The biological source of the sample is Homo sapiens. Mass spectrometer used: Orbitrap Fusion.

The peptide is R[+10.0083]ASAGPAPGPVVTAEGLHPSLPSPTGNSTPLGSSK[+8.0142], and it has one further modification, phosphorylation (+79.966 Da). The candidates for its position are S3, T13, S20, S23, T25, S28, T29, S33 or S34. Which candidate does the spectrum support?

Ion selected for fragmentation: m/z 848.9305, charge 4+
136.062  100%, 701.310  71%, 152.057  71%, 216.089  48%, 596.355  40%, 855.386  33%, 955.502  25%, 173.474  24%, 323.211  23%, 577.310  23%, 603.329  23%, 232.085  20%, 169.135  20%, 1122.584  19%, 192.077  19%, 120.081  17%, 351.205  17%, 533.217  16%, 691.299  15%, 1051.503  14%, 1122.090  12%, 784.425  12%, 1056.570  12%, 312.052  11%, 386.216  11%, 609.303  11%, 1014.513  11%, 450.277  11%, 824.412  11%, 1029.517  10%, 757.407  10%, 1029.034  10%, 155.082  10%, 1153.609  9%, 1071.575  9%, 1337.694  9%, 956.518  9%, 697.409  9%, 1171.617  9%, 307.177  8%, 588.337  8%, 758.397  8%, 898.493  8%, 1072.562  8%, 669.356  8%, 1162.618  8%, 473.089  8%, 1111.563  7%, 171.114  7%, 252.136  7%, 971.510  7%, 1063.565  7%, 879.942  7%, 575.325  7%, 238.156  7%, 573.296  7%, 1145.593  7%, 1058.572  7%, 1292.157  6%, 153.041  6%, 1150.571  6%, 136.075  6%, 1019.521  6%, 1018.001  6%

Looking at b5 at 533.217, b7 at 701.310 and b9 at 855.386, the match is with S3, not with T13. b5 at 533.217, b7 at 701.310 and b9 at 855.386 can be explained by S3 but not by S20. Putting the modification on S3 matches b5 at 533.217, b7 at 701.310 and b9 at 855.386; putting it on S23 does not. site: S3 | peptide: R[+10.0083]AS[+79.9663]AGPAPGPVVTAEGLHPSLPSPTGNSTPLGSSK[+8.0142].

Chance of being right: 99%
Assignments: 155.082 int. GP; 171.114 int. GL; 238.156 b2; 252.136 int. PGP; 307.177 b3-H3PO4; 351.205 int. PGPV; 386.216 y4; 450.277 int. PGPVV; 533.217 b5; 577.310 y12 2+; 596.355 y6; 603.329 b7-H3PO4; 669.356 y14 2+; 697.409 y7; 701.310 b7; 757.407 b9-H3PO4; 784.425 y8; 855.386 b9; 879.942 b18 2+; 898.493 y9; 955.502 y10; 956.518 y10 isotope; 971.510 y20 2+; 1019.521 b21-H2O 2+; 1051.503 b11; 1056.570 y11; 1071.575 y22 2+; 1111.563 b23-H2O 2+; 1122.090 y23 2+; 1122.584 a12; 1150.571 b12; 1153.609 y12; 1162.618 y24-H2O 2+; 1171.617 y24 2+; 1337.694 y14